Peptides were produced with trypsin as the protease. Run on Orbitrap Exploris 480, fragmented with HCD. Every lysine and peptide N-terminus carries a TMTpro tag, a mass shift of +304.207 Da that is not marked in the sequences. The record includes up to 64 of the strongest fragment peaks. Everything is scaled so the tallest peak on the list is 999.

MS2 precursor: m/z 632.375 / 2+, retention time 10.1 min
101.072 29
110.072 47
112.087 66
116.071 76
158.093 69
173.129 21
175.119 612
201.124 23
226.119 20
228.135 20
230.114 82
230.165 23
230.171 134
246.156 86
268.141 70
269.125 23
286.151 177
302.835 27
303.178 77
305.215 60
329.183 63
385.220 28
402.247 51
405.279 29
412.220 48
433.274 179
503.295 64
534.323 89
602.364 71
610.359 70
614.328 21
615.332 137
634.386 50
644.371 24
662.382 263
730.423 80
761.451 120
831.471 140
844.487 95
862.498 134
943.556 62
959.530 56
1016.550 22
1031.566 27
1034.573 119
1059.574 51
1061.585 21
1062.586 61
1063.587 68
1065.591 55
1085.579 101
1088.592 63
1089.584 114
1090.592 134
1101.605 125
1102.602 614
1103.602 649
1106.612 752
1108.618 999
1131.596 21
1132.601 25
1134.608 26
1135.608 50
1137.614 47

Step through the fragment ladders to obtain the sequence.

Taking the precursor at m/z 632.375 with its charge of 2+, we get a neutral mass of 1262.735 Da.

From a start of water plus a proton (19.018), the y ions read from the C-terminal end:
y1 175.119: +156.101 = R
y2 303.178: +128.059 = Q
y3 402.247: +99.069 = V
y4 503.295: +101.048 = T
y5 602.364: +99.069 = V
y6 730.423: +128.059 = Q
y7 831.471: +101.048 = T
MH+ minus the last y ion: 432.27 = Q with the terminal +304.21

The b ions, taken from the N-terminus, build up from a proton (1.007):
b1 433.274: +432.267 = Q with the terminal +304.21
b2 534.323: +101.049 = T
b3 662.382: +128.059 = Q
b4 761.451: +99.069 = V
b5 862.498: +101.047 = T
Gap between the last b ion and the whole peptide (MH+, less water): 383.23 = a stretch that the mass alone does not identify

The match is QTQVTVQR (calculated mass 1262.727 Da).

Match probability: 99%
Explained peaks: 101.072 is imm. Q | 112.087 is imm. R-NH3 | 158.093 is y1-NH3 | 175.119 is y1 | 286.151 is y2-NH3 | 303.178 is y2 | 305.215 is cleaved tag | 329.183 is int(TQV) | 385.220 is y3-NH3 | 402.247 is y3 | 405.279 is a1 | 433.274 is b1 | 503.295 is y4 | 534.323 is b2 | 602.364 is y5 | 634.386 is a3 | 644.371 is b3-H2O | 662.382 is b3 | 730.423 is y6 | 761.451 is b4 | 831.471 is y7 | 844.487 is b5-H2O | 862.498 is b5 | 943.556 is b6-H2O